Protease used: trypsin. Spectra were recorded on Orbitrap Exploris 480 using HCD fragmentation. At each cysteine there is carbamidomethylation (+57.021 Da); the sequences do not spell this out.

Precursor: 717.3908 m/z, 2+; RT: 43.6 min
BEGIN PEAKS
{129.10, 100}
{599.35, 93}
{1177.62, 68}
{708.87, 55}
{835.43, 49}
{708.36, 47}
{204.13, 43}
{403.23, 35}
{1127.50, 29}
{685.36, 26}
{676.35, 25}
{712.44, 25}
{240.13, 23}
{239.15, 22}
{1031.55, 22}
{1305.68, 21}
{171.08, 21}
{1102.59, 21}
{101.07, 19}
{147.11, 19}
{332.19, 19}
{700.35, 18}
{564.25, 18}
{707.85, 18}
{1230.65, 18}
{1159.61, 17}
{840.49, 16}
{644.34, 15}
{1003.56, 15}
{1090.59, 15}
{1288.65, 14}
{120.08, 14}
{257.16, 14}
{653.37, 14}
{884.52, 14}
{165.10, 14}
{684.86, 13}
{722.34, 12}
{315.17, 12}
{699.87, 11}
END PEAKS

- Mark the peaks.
  129.10 (y1-H2O), 599.35 (y6), 1177.62 (y11), 835.43 (b7), 204.13 (y2), 403.23 (y4), 712.44 (y7), 240.13 (b2-NH3), 239.15 (b2-H2O), 1031.55 (b9), 1305.68 (y12), 1102.59 (b10), 101.07 (immonium Q), 147.11 (y1), 332.19 (y3), 1230.65 (b11), 1159.61 (y11-H2O), 840.49 (y8), 644.34 (b12²⁺), 1003.56 (y9), 1090.59 (y10), 1288.65 (y12-NH3), 257.16 (b2), 722.34 (b6), 315.17 (y3-NH3)

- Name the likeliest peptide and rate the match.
  KQSSYQLPVAQGK, 0.99

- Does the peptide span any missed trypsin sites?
  Cleavage did not occur after K1; the total is 1.

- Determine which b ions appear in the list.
  b2, b6, b7, b9, b10, b11 and b12.

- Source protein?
  6-aminohexanoate-dimer hydrolase (nylB', A0A6N2RH74, Bacteroides intestinalis), residues 350 to 362 (other genes whose proteins hold it: 1).

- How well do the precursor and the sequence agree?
  A theoretical m/z of 717.3910 puts the error at -0.3 ppm.